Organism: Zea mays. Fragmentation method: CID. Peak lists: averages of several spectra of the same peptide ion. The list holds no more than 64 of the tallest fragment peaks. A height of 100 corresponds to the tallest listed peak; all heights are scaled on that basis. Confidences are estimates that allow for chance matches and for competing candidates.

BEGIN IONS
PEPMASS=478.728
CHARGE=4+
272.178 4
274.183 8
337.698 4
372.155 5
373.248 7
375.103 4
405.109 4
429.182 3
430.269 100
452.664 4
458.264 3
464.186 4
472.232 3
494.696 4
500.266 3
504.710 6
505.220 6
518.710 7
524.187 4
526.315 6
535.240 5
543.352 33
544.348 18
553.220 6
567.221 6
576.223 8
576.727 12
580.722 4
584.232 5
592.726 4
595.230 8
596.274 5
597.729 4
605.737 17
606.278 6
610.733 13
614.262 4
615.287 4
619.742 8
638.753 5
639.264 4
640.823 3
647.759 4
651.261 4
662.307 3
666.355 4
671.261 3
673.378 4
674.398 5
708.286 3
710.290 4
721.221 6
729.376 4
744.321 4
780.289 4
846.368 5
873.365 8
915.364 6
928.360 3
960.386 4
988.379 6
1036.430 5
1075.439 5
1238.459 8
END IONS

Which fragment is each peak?
272.178: y5²⁺
274.183: y2
337.698: y6²⁺
372.155: b3
373.248: y3
430.269: y4
500.266: b4
518.710: b8²⁺
526.315: y5-NH3
543.352: y5
544.348: y5 iso1
567.221: b9-H2O²⁺
576.223: b9²⁺
610.733: b10-H2O²⁺
615.287: b5
619.742: b10²⁺
674.398: y6
744.321: b6
873.365: b7
1036.430: b8
1238.459: b10

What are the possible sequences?
#1 YAHKDEEYDSMLGVVR - 99%

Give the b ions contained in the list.
b3, b4, b5, b6, b7, b8, b9 and b10.

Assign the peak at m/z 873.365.
The ion observed at m/z 873.365 is b7. It represents the first 7 residues (YAHKDEE), charge 1+.

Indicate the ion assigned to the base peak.
That's y4 at m/z 430.269, in other words the last 4 residues (GVVR), charge 1+.